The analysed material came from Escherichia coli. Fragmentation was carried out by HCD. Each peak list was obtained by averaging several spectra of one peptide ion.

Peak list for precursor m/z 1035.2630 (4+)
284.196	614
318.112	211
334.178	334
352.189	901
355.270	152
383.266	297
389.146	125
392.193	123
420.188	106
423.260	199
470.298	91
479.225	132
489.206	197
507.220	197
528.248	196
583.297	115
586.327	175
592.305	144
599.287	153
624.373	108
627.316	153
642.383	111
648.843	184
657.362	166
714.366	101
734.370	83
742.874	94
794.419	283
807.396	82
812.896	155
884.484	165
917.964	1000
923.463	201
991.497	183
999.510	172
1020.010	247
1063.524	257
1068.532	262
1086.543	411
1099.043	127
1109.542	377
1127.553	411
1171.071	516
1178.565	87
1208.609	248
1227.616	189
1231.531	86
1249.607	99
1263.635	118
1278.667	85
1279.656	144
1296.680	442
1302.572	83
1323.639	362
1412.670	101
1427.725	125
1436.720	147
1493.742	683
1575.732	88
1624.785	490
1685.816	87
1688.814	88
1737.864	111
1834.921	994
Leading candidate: LAVVSTANQDSPLMGEAISGASGFPIMGLDVWEHAYYLK
P(correct): 99%
Modifications: none | Calculated monoisotopic mass: 4137.0227 Da | Backbone bonds with an ion: 29 of 38 | Species: Escherichia coli | Order not shown by the fragments: L1-V3, T6-A7, N8-Q9, P12-L13, G15-A17, Y37-K39
Identified fragments:
284.196	614 = b3
318.112	211 = internal-MGE
334.178	334 = n/a
352.189	901 = n/a
355.270	152 = a4
383.266	297 = b4
389.146	125 = internal-MGEA
392.193	123 = n/a
420.188	106 = n/a
423.260	199 = y3
470.298	91 = b5
479.225	132 = n/a
489.206	197 = n/a
507.220	197 = n/a
528.248	196 = internal-PLMGE
583.297	115 = n/a
586.327	175 = y4
592.305	144 = n/a
599.287	153 = internal-PLMGEA
624.373	108 = b7-H2O
627.316	153 = internal-PIMGLD
642.383	111 = b7
648.843	184 = n/a
657.362	166 = y5
714.366	101 = n/a
734.370	83 = n/a
742.874	94 = n/a
794.419	283 = y6
807.396	82 = n/a
812.896	155 = y13^2+
884.484	165 = b9
917.964	1000 = y15^2+
923.463	201 = y7
991.497	183 = y16^2+
999.510	172 = b10
1020.010	247 = y17^2+
1063.524	257 = y18^2+
1068.532	262 = b11-H2O
1086.543	411 = b11
1099.043	127 = y19^2+
1109.542	377 = y8
1127.553	411 = y20^2+
1171.071	516 = y21^2+
1178.565	87 = n/a
1208.609	248 = y9
1227.616	189 = y22^2+
1231.531	86 = n/a
1249.607	99 = n/a
1263.635	118 = n/a
1278.667	85 = b13-H2O
1279.656	144 = b13-NH3
1296.680	442 = b13
1302.572	83 = n/a
1323.639	362 = y10
1412.670	101 = y26-H2O^2+
1427.725	125 = b14
1436.720	147 = y11
1493.742	683 = y12
1575.732	88 = n/a
1624.785	490 = y13
1685.816	87 = n/a
1688.814	88 = n/a
1737.864	111 = y14
1834.921	994 = y15